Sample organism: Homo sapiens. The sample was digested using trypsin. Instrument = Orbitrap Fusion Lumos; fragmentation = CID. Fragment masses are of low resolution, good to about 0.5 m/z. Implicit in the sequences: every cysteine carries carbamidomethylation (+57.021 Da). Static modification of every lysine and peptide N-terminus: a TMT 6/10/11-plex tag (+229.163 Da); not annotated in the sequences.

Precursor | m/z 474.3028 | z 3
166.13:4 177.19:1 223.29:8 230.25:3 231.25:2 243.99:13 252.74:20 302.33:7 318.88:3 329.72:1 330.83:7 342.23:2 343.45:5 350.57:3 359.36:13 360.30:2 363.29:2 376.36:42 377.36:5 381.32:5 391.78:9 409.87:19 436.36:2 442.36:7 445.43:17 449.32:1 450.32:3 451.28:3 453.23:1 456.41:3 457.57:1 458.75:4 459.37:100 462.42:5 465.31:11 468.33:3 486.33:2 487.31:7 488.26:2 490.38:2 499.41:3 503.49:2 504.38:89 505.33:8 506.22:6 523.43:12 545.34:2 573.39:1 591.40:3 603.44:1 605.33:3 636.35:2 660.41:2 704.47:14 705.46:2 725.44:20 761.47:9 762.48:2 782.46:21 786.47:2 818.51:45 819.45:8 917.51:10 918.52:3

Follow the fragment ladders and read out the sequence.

The precursor appears at m/z 474.3028 with charge 3+; its neutral mass is 1419.887 Da.

y series, C-terminal end first, starting from the mass of water plus a proton (19.018):
y1 376.36: +357.34 = K(+229.16)
y2 504.38: +128.02 = Q
y(n) 660.41: +156.03 = possibly R, or G + V (order not shown)
MH+ minus the last y ion: 760.48 = an unassigned stretch

b series, read from the N-terminus, beginning at a proton (1.007):
b2 490.38: +489.37 = possibly E + M, or F + L/I, or L/I + M(+15.99), or P + Y, after taking off the terminal +229.16 (order not shown)
b3 591.40: +101.02 = T
b4 704.47: +113.07 = L/I
b5 761.47: +57.00 = G
b6 818.51: +57.04 = G
b7 917.51: +99.00 = V
Interval from the last b ion to the full peptide (MH+ less H2O): 485.37 = possibly K(+229.16) + Q (order not shown)

Together the steps give <gap 489.37>TLGGVQK, with each open stretch written as its mass. Mass does not tell L from I, so L stands for either.

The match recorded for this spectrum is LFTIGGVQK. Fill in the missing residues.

489.37 = [TMT6plex]-LF (calculated 489.315)
Calculated mass 1419.886 Da; observed 1419.887 Da.

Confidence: 99%
Ions assigned: y2 2+ 252.74, y3 2+ 302.33, y4 2+ 330.83, y5 2+ 359.36, y1 376.36, y1 isotope 377.36, b5 2+ 381.32, b6 2+ 409.87, b7-H2O 2+ 450.32, b7 2+ 459.37, a2 462.42, y2-H2O 486.33, y2-NH3 487.31, y2-NH3 isotope 488.26, b2 490.38, y2 504.38, y2 isotope 505.33, b8 2+ 523.43, b3 591.40, y4 660.41, b4 704.47, b4 isotope 705.46, b5 761.47, b5 isotope 762.48, b6 818.51, b6 isotope 819.45, b7 917.51, b7 isotope 918.52